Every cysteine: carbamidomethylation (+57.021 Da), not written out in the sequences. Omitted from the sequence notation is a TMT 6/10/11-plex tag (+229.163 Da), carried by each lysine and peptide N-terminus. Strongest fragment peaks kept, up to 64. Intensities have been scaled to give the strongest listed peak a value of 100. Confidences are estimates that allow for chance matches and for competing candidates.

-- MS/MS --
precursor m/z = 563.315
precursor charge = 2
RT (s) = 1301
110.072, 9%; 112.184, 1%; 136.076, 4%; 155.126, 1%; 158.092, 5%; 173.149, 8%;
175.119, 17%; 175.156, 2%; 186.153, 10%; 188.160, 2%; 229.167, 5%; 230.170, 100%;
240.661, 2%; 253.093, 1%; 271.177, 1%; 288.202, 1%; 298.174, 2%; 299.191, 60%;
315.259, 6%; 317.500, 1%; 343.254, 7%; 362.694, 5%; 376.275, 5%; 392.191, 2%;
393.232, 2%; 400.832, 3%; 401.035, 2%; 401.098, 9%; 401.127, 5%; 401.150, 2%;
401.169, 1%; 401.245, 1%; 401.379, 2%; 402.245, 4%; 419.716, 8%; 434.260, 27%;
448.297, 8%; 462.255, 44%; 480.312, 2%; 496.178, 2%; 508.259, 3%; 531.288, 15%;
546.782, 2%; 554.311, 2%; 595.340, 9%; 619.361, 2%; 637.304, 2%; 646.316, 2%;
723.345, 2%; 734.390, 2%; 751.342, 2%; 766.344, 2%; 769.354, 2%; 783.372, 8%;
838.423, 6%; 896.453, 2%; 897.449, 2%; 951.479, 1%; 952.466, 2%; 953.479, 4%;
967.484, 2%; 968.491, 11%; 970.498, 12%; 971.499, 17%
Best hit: IHDENLR
Confidence in the match: high, 99%
PTMs: only the fixed ones | Chemical formula: C45[13C]4H81N14[15N]O15 | Calculated mass: 1124.6141 Da | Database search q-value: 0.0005 | Order taken from the database: none
Labelled peaks: {"Imm-H": 110.072, "y1-NH3": 158.092, "y1": 175.119, "cleaved tag": 230.170, "y2-NH3": 271.177, "y2": 288.202, "a1": 315.259, "b1": 343.254, "b4(2+)": 362.694, "y6(2+)": 392.191, "y3": 402.245, "b5(2+)": 419.716, "b2": 480.312, "internal HDEN": 496.178, "y4": 531.288, "parent-H2O(2+)": 554.311, "b3": 595.340, "y5": 646.316, "y6-NH3": 766.344, "y6": 783.372, "b5": 838.423}

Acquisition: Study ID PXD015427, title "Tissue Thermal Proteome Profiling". Sample origin: Rattus norvegicus. Digestion of the proteins employed trypsin. For these measurements the instrument was Q Exactive and fragmentation was done by HCD.